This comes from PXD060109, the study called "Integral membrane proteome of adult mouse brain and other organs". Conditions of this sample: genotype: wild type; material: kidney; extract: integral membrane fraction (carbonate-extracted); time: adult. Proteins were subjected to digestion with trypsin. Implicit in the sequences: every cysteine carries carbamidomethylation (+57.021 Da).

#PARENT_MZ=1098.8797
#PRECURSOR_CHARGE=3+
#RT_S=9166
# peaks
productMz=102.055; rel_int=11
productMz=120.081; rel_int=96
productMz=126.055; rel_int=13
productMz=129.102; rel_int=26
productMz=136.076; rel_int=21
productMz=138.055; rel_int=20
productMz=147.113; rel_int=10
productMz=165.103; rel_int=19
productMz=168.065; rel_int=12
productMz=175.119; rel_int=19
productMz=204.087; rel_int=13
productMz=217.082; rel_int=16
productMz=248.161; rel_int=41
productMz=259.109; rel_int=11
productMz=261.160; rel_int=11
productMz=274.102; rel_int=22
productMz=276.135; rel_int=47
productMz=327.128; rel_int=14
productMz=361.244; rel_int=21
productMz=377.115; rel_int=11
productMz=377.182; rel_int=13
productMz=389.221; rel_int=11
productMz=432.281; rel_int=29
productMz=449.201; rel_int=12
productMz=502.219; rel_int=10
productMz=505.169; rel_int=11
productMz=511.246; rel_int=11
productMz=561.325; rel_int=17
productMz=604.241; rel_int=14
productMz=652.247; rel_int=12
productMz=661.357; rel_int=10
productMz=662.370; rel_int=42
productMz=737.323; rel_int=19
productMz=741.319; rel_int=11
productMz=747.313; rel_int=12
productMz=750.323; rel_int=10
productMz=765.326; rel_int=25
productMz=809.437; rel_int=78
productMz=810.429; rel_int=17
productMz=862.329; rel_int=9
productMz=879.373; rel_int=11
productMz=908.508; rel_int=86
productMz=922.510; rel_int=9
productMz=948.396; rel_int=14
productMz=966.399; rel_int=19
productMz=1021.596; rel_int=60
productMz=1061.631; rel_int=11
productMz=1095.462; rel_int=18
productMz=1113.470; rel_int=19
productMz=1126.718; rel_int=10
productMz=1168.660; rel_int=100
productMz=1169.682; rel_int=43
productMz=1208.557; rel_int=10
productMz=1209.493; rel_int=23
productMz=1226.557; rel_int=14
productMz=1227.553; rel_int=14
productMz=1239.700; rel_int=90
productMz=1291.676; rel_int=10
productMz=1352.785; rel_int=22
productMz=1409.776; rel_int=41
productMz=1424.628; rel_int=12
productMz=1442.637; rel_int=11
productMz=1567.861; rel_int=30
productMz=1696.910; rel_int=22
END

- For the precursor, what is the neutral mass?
  3293.617 Da, the result of (m/z minus 1.00728) times 3.

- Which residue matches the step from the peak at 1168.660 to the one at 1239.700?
  Subtraction gives 71.040, which matches the residue mass of alanine (A) (71.037).

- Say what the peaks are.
  * 147.11 = y1 +K
* 248.16 = y2 +T
* 361.24 = y3 +I
* 432.28 = y4 +A
* 561.33 = y5 +E
* 662.37 = y6 +T
* 809.44 = y7 +F
* 908.51 = y8 +V
* 1021.60 = y9 +I
* 1168.66 = y10 +F
* 1239.70 = y11 +A
* 1352.79 = y12 +L
* 1567.86 = y15 +GTG
* 1696.91 = y16 +E
* 276.14 = b2 +FQ
* 377.18 = b3 +T
* 652.25 = b5 +CD
* 765.33 = b6 +I
* 879.37 = b7 +N
* 966.40 = b8 +S
* 1113.47 = b9 +F
* 1226.56 = b10 +L
* 1442.64 = b12 +SE
* 129.10 = y1-H2O
* 259.11 = b2-NH3
* 747.31 = b6-H2O
* 862.33 = b7-NH3
* 948.40 = b8-H2O
* 1095.46 = b9-H2O
* 1208.56 = b10-H2O
* 1424.63 = b12-H2O
* 217.08 = int(SE)
* 261.16 = int(FL)
* 274.10 = int(SEG)
* 377.12 = int(TCD)
* 389.22 = int(GLAF)
* 449.20 = int(FTEA)
* 505.17 = int(QTCD)
* 102.06 = imm. E
* 120.08 = imm. F
* 1227.55 = b10 13C

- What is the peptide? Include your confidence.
  FQTCDINSFLSEGVEGTGLAFIVFTEAITK
Probability correct: 0.99
Other contenders: nothing close

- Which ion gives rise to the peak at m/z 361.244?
  The ion observed at m/z 361.244 is y3. It represents the last 3 residues (ITK), charge 1+.